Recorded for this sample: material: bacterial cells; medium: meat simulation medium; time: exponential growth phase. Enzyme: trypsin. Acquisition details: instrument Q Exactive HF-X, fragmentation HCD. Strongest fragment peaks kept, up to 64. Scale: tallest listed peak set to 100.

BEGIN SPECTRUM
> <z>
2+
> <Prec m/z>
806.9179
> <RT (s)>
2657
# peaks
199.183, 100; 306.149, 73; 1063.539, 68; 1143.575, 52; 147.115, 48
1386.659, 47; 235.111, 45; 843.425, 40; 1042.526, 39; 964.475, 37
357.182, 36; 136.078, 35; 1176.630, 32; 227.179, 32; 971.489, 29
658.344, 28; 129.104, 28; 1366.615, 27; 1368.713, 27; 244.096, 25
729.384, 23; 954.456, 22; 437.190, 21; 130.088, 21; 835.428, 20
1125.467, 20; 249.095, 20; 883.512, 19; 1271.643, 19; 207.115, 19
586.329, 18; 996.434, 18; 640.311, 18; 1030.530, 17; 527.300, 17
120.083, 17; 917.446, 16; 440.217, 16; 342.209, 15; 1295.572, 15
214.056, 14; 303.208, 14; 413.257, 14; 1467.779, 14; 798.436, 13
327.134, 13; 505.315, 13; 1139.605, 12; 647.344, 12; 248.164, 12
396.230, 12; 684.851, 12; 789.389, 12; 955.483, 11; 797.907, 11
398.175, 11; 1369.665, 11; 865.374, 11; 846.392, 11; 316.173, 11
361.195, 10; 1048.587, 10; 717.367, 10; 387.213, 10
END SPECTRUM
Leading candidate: IIDGATAQNAMNH[+15.9949]IK [favoured]
Fragment ions: y(1)-H2O+ (129.104); y(1)-NH3+ (130.088); y(1)+ (147.115); a(2)+ (199.183); b(2)+ (227.179); internal-DGA (244.096); b(3)+ (342.209); internal-IDGA (357.182); y(3)-NH3+ (396.230); y(3)+ (413.257); y(4)+ (527.300); y(5)+ (658.344); y(6)+ (729.384); p-H2O++ (797.907); y(7)+ (843.425); y(8)-NH3+ (954.456); y(8)+ (971.489); y(9)+ (1042.526); y(10)+ (1143.575); y(12)+ (1271.643); y(13)+ (1386.659)